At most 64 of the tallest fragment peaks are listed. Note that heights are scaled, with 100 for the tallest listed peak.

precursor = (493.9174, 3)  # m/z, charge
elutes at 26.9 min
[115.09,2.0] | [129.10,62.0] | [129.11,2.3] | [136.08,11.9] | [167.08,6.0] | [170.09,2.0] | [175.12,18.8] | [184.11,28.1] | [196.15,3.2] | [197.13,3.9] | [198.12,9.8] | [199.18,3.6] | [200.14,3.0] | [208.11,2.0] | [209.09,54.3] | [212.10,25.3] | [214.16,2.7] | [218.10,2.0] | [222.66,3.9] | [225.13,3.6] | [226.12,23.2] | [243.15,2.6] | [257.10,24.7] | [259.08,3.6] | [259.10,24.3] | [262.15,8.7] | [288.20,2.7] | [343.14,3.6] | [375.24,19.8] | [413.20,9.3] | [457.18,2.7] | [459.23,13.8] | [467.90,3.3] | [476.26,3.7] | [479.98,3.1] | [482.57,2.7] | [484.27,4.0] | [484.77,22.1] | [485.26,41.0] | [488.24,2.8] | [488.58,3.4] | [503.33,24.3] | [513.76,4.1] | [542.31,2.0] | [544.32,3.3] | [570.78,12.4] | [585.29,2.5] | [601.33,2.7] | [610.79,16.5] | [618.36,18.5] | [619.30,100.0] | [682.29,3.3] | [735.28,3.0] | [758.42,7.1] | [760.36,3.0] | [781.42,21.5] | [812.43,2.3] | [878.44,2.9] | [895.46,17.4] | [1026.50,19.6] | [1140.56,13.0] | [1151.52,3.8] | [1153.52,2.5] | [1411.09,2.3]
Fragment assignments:
y1 +R 175.12
y2 +S 262.15
y3 +L 375.24
y4 +K 503.33
y5 +D 618.36
y6 +Y 781.42
y7 +N 895.46
y8 +M 1026.50
y8^2 513.76
y9 +N 1140.56
y9^2 570.78
y10^2 +P 619.30
y10^3 413.20
b2 +NK 243.15
b5 +PNM 585.29
y5-NH3 601.33
y7-NH3 878.44
y10-NH3^2 610.79
b2-H2O 225.13
b2-NH3 226.12
b6-NH3 682.29
p-NH3^3 488.24
int(PN-CO) 184.11
int(PN) 212.10
int(PNM) 343.14
int(PNMN) 457.18
int(PNMNYD) 735.28
immonium R 129.11
immonium Y 136.08
p-NH3^3 iso1 488.58
Possible peptides:
1. NKPNMNYDKLSR (99%)
Calculated mass: 1478.7300 Da
Mass error: +0.3 ppm
From protein: ETS domain-containing protein Elk-4 (ELK4, P28324)
Protein positions: 50-61
Precursor neutral mass: 1478.730 Da

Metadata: Material from Homo sapiens was analysed. Proteins were proteolysed with trypsin. Fragmentation type: HCD.